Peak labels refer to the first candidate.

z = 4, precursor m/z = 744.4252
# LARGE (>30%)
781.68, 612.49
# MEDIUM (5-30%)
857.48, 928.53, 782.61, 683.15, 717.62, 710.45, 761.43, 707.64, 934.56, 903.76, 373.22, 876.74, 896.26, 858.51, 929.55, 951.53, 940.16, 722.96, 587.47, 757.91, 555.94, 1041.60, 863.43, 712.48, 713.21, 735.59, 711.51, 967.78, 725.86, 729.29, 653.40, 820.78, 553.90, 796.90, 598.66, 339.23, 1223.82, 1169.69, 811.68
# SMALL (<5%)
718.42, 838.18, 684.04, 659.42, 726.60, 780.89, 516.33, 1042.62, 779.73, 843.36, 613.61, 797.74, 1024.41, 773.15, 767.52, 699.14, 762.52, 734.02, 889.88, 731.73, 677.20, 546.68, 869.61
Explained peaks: 516.33 is y4; 653.40 is y5; 710.45 is y6; 857.48 is y7; 928.53 is y8; 1041.60 is y9; 1169.69 is y10; 707.64 is y12(2+); 876.74 is y15(2+); 587.47 is b1; 1223.82 is b7; 612.49 is b7(2+); 717.62 is b9(2+); 903.76 is b12(2+); 896.26 is b20(3+); 934.56 is b21(3+); 781.68 is b10(2+) or b3; 711.51 is y6+i; 858.51 is y7+i; 929.55 is y8+i; 1042.62 is y9+i
ID: (+229.16)-K(+229.16)PPNQSLPLQPFQLAFGHQVNR
How sure: 99%
Chemical formula: C131[13C]8H218N36[15N]2O34
Monoisotopic mass: 2973.6707 Da
Explained intensity: 56%
Bonds covered: 13 of 21
From protein: Mitotic deacetylase-associated SANT domain protein (MIDEAS, Q6PJG2)
Position in protein: 206-227
Order not fixed by the main ion series: P2-L7, P8-L9, P11-F12, Q19-V20

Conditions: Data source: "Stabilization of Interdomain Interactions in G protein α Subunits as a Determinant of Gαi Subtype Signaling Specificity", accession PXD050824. The sample is from Homo sapiens. On-bead tryptic digestion of proximity-labeled proteins, TMT 11-plex labeling, high-pH reversed-phase fractionation into eight fractions; nanoLC C18 50 cm, Orbitrap Fusion with multinotch SPS-MS3 quantitation. Enzyme used for proteolysis: trypsin. The instrument was Orbitrap Fusion, and the fragmentation method was CID. Low-resolution MS/MS; allow 0.5 m/z on fragment masses.